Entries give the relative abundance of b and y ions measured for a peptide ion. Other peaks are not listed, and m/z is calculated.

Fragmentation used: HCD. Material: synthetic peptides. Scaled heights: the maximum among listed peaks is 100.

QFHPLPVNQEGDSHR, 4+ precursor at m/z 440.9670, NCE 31
1) [156.593]=4 <y2++>
2) [175.119]=30 <y1>
3) [200.109]=13 <y3++>
4) [257.622]=6 <y4++>
5) [286.133]=14 <y5++>
6) [312.178]=24 <y2>
7) [350.654]=1 <y6++>
8) [360.695]=10 <b6++>
9) [380.179]=6 <y10+++>
10) [399.210]=54 <y3>
11) [410.229]=2 <b7++>
12) [413.193]=28 <b3>
13) [414.683]=3 <y7++>
14) [467.251]=4 <b8++>
15) [471.705]=11 <y8++>
16) [510.246]=5 <b4>
17) [514.237]=18 <y4>
18) [521.239]=3 <y9++>
19) [531.280]=1 <b9++>
20) [569.765]=24 <y10++>
21) [571.258]=100 <y5>
22) [623.330]=33 <b5>
23) [626.307]=1 <y11++>
24) [700.301]=44 <y6>
25) [819.451]=9 <b7>
26) [828.359]=10 <y7>
27) [933.494]=3 <b8>
28) [942.402]=26 <y8>
29) [1041.471]=6 <y9>
30) [1138.524]=1 <y10>

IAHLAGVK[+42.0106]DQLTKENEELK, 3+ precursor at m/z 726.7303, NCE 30
1) [147.113]=19 <y1>
2) [185.128]=4 <b2>
3) [260.197]=24 <y2>
4) [322.187]=76 <b3>
5) [389.239]=4 <y3>
6) [416.756]=4 <b8++>
7) [435.271]=16 <b4>
8) [445.235]=1 <y7++>
9) [474.269]=4 <b9++>
10) [495.759]=5 <y8++>
11) [506.309]=14 <b5>
12) [518.282]=3 <y4>
13) [538.298]=2 <b10++>
14) [552.301]=2 <y9++>
15) [563.330]=5 <b6>
16) [616.330]=11 <y10++>
17) [632.325]=5 <y5>
18) [662.398]=11 <b7>
19) [673.844]=3 <y11++>
20) [709.412]=1 <b13++>
21) [758.896]=16 <y12++>
22) [761.368]=14 <y6>
23) [773.933]=1 <b14++>
24) [808.430]=7 <y13++>
25) [832.504]=5 <b8>
26) [836.941]=44 <y14++>
27) [872.460]=100 <y15++>
28) [889.463]=11 <y7>
29) [895.476]=7 <b16++>
30) [929.002]=63 <y16++>
31) [947.531]=7 <b9>
32) [959.997]=6 <b17++>
33) [990.510]=23 <y8>
34) [997.531]=14 <y17++>
35) [1016.539]=1 <b18++>
36) [1033.050]=3 <y18++>
37) [1075.589]=6 <b10>
38) [1103.594]=9 <y9>
39) [1188.674]=3 <b11>
40) [1231.653]=5 <y10>
41) [1289.721]=1 <b12>
42) [1346.680]=7 <y11>
43) [1516.785]=1 <y12>

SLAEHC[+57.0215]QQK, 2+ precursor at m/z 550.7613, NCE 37
1) [147.113]=24 <y1>
2) [201.123]=100 <b2>
3) [272.160]=25 <b3>
4) [275.171]=9 <y2>
5) [350.663]=39 <y5++>
6) [401.203]=2 <b4>
7) [403.230]=12 <y3>
8) [413.679]=1 <b7++>
9) [415.185]=7 <y6++>
10) [450.703]=37 <y7++>
11) [507.245]=13 <y8++>
12) [538.262]=13 <b5>
13) [563.261]=60 <y4>
14) [698.293]=11 <b6>
15) [700.320]=63 <y5>
16) [826.351]=10 <b7>
17) [829.362]=26 <y6>
18) [900.399]=77 <y7>
19) [954.410]=3 <b8>
20) [1013.483]=1 <y8>

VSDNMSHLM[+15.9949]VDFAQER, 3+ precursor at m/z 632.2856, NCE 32
1) [175.119]=24 <y1>
2) [187.108]=39 <b2>
3) [302.135]=4 <b3>
4) [304.162]=7 <y2>
5) [325.666]=1 <y5++>
6) [416.178]=3 <b4>
7) [432.220]=16 <y3>
8) [503.257]=26 <y4>
9) [516.218]=2 <b9++>
10) [547.218]=2 <b5>
11) [631.303]=32 <y10++>
12) [650.326]=63 <y5>
13) [674.819]=29 <y11++>
14) [732.318]=1 <b13++>
15) [740.340]=15 <y12++>
16) [765.353]=51 <y6>
17) [797.361]=28 <y13++>
18) [854.875]=47 <y14++>
19) [860.869]=6 <b15++>
20) [864.421]=31 <y7>
21) [884.393]=2 <b8>
22) [898.391]=100 <y15++>
23) [1011.456]=21 <y8>
24) [1031.428]=3 <b9>
25) [1124.541]=17 <y9>
26) [1261.599]=6 <y10>
27) [1348.631]=5 <y11>

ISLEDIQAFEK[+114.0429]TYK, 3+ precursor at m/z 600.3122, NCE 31
1) [147.113]=32 <y1>
2) [201.123]=72 <b2>
3) [310.176]=19 <y2>
4) [411.224]=17 <y3>
5) [443.250]=13 <b4>
6) [465.240]=13 <y6++>
7) [558.277]=42 <b5>
8) [621.330]=17 <y9++>
9) [653.362]=34 <y4>
10) [678.843]=10 <y10++>
11) [782.404]=59 <y5>
12) [799.420]=9 <b7>
13) [799.907]=23 <y12++>
14) [843.423]=33 <y13++>
15) [929.473]=66 <y6>
16) [1000.510]=100 <y7>
17) [1128.568]=38 <y8>
18) [1356.679]=13 <y10>

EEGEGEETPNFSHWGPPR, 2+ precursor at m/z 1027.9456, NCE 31
1) [175.119]=5 <y1>
2) [259.092]=8 <b2>
3) [272.172]=3 <y2>
4) [316.114]=12 <b3>
5) [369.224]=22 <y3>
6) [426.246]=41 <y4>
7) [445.157]=4 <b4>
8) [502.178]=4 <b5>
9) [597.794]=15 <y10++>
10) [612.325]=29 <y5>
11) [631.221]=4 <b6>
12) [648.318]=7 <y11++>
13) [712.839]=4 <y12++>
14) [749.384]=17 <y6>
15) [760.263]=3 <b7>
16) [777.360]=2 <y13++>
17) [805.871]=10 <y14++>
18) [836.416]=21 <y7>
19) [861.311]=5 <b8>
20) [870.392]=3 <y15++>
21) [898.903]=15 <y16++>
22) [963.424]=4 <y17++>
23) [983.485]=9 <y8>
24) [1097.528]=6 <y9>
25) [1194.580]=100 <y10>
26) [1219.475]=1 <b11>
27) [1295.628]=25 <y11>
28) [1424.671]=14 <y12>
29) [1443.566]=4 <b13>
30) [1553.713]=3 <y13>
31) [1610.735]=8 <y14>
32) [1629.645]=4 <b14>
33) [1686.667]=4 <b15>
34) [1796.799]=1 <y16>

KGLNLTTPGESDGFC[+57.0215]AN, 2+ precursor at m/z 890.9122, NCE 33
1) [133.061]=27 <y1>
2) [186.124]=1 <b2>
3) [204.098]=25 <y2>
4) [299.208]=7 <b3>
5) [364.129]=51 <y3>
6) [413.251]=7 <b4>
7) [506.277]=4 <b10++>
8) [511.197]=3 <y4>
9) [526.335]=24 <b5>
10) [549.793]=2 <b11++>
11) [568.218]=1 <y5>
12) [607.307]=3 <b12++>
13) [627.382]=27 <b6>
14) [635.817]=12 <b13++>
15) [683.245]=3 <y6>
16) [709.352]=3 <b14++>
17) [728.430]=100 <b7>
18) [770.277]=4 <y7>
19) [825.483]=2 <b8>
20) [882.504]=7 <b9>
21) [1011.547]=22 <b10>
22) [1053.394]=35 <y10>
23) [1098.579]=8 <b11>
24) [1154.442]=3 <y11>
25) [1213.606]=10 <b12>
26) [1270.627]=20 <b13>
27) [1417.696]=12 <b14>

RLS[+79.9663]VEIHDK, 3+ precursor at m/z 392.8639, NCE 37
1) [147.113]=14 <y1>
2) [200.103]=10 <y3++>
3) [256.645]=4 <y4++>
4) [262.140]=29 <y2>
5) [270.192]=100 <b2>
6) [399.199]=48 <y3>
7) [512.283]=9 <y4>
8) [641.325]=5 <y5>
9) [665.302]=2 <b5>

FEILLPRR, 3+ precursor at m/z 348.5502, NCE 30
1) [175.119]=48 <y1>
2) [214.640]=20 <y3++>
3) [271.182]=20 <y4++>
4) [277.118]=12 <b2>
5) [327.724]=32 <y5++>
6) [331.220]=2 <y2>
7) [384.266]=100 <y6++>
8) [428.273]=41 <y3>
9) [448.787]=84 <y7++>
10) [541.357]=16 <y4>
11) [654.441]=15 <y5>